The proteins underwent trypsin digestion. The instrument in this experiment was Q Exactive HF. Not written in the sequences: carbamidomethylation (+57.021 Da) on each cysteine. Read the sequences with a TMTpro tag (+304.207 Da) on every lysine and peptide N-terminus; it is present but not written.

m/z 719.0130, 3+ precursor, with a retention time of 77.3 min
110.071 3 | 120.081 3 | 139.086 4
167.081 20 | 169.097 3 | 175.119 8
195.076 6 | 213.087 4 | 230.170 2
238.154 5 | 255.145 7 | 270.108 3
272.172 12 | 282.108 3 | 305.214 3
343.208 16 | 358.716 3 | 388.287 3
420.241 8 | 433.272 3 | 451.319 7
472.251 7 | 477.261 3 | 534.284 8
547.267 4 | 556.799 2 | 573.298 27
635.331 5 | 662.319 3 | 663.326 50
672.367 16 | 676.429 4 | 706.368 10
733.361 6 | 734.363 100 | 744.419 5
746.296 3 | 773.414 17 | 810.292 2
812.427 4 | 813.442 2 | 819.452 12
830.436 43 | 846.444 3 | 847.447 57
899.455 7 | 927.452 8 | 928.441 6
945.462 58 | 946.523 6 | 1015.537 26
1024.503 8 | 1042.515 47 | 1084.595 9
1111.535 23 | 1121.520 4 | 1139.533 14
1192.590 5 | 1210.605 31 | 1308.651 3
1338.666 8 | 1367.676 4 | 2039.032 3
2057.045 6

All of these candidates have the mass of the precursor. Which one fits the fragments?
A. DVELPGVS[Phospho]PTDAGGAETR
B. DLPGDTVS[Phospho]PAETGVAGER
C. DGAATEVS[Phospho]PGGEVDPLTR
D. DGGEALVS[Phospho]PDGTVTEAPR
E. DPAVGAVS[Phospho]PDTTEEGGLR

Which one? D, DGGEALVS[Phospho]PDGTVTEAPR. b and y ions with a match: 2 for A, 2 for B, 4 for C, 17 for D and 3 for E.

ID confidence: high
Interpreted peaks: 175.119: y1 +R, 272.172: y2 +P, 343.208: y3 +A, 472.251: y4 +E, 573.298: y5 +T, 672.367: y6 +V, 773.414: y7 +T, 830.436: y8 +G, 945.462: y9 +D, 1042.515: y10 +P, 420.241: b1 +D, 477.261: b2 +G, 534.284: b3 +G, 663.326: b4 +E, 734.363: b5 +A, 847.447: b6 +L, 946.523: b7 +V, 255.145: y2-17, 812.427: y8-18, 927.452: y9-18, 928.441: y9-17, 1024.503: y10-18, 1111.535: y11-98, 1210.605: y12-98, 1015.537: b8-98, 635.331: a4, 706.368: a5, 819.452: a6, 169.097: internal AP, 213.087: internal PD, 270.108: internal PDG, 305.214: tag ion